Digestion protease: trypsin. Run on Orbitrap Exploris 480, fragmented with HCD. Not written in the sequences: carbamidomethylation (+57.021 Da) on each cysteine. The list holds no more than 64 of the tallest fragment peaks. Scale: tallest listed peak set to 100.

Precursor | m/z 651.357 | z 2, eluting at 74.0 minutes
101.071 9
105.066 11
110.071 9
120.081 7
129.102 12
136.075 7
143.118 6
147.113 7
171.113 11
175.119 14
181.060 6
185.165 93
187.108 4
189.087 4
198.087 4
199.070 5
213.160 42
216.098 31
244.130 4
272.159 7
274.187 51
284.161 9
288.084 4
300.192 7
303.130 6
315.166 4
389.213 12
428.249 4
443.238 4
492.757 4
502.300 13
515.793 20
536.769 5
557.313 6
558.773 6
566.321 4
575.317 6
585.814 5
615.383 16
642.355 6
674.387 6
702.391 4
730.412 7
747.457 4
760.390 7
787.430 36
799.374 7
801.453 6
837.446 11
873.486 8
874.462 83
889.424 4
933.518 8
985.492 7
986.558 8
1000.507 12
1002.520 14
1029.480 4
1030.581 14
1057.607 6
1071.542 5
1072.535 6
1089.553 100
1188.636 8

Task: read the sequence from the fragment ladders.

The precursor has m/z 651.357 and charge 2+, which gives a neutral mass of 1300.699 Da.

Reading from the C-terminal end, the y series starts at water plus a proton (19.018):
y1 175.119: +156.101 = R
y2 274.187: +99.068 = V
y3 389.213: +115.026 = D
y4 502.300: +113.087 = L/I
y5 615.383: +113.083 = L/I
y6 730.412: +115.029 = D
y7 787.430: +57.018 = G
y8 874.462: +87.032 = S
y9 1002.520: +128.058 = Q
y10 1089.553: +87.033 = S
Delta mass, final y ion to intact peptide (MH+): 212.15 = maybe L/I + V; order not shown

The b ladder begins at 1.007 (a proton) and is read from the N-terminus:
b2 213.160: +212.153 = maybe L/I + V; order not shown
b3 300.192: +87.032 = S
b4 428.249: +128.057 = Q

Sequence with mass gaps: [212.153 Da]SQSGDLLDVR. Read L as L or I.

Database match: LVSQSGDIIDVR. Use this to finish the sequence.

212.153 = LV (calculated 212.152)
Whole peptide: calculated 1300.699 Da, measured 1300.699.

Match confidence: high
Matched peaks: 101.071 [imm Q], 175.119 [y1], 185.165 [a2], 187.108 [VS internal], 198.087 [SQ-H2O internal], 213.160 [b2], 216.098 [SQ internal], 274.187 [y2], 300.192 [b3], 303.130 [SQS internal], 315.166 [VSQ internal], 389.213 [y3], 428.249 [b4], 492.757 [y9-H2O 2+], 502.300 [y4], 536.769 [y10-NH3 2+], 585.814 [y11-H2O 2+], 615.383 [y5], 642.355 [parent-H2O 2+], 730.412 [y6], 787.430 [y7], 874.462 [y8], 985.492 [y9-NH3], 1002.520 [y9], 1071.542 [y10-H2O], 1072.535 [y10-NH3], 1089.553 [y10]
Likely also present: STIYYVSLNNK, charge 2, m/z 651.34; its peaks: 147.113 [y1], 189.087 [b2], 575.317 [y5], 674.387 [y6], 837.446 [y7], 1000.507 [y8]